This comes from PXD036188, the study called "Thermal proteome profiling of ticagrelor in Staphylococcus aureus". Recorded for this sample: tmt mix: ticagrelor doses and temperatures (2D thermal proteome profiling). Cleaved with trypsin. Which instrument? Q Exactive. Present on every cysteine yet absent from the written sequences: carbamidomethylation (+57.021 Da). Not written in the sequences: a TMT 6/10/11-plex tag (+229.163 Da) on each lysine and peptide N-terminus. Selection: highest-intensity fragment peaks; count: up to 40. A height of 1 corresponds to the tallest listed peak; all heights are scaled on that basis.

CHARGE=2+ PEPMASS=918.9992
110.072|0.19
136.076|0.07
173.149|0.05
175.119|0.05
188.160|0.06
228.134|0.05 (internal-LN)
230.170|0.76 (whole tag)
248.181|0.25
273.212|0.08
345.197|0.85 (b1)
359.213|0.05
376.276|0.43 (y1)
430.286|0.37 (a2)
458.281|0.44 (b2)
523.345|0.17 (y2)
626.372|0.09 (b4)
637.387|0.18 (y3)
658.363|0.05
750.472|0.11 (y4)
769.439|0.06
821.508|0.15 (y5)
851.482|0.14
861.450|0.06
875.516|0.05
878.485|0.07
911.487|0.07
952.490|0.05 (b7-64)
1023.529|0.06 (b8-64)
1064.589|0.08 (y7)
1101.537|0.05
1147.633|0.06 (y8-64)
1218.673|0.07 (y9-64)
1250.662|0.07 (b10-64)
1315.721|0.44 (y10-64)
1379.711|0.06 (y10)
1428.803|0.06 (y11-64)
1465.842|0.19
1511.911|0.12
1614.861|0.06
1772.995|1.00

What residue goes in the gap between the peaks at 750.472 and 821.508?
The two peaks differ by 71.036; this matches alanine (A), residue mass 71.037.

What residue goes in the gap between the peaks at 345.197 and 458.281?
The residue mass of leucine or isoleucine (L/I) is 113.084, which matches the gap of 113.084.

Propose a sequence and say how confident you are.
DIPAM[+15.9949]NEALNFK, probability 0.99

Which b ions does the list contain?
b1, b2 and b4.

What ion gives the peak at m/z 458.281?
The identity of the m/z 458.281 peak is b2: the first 2 residues (DI), charge 1+.

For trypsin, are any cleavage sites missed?
None.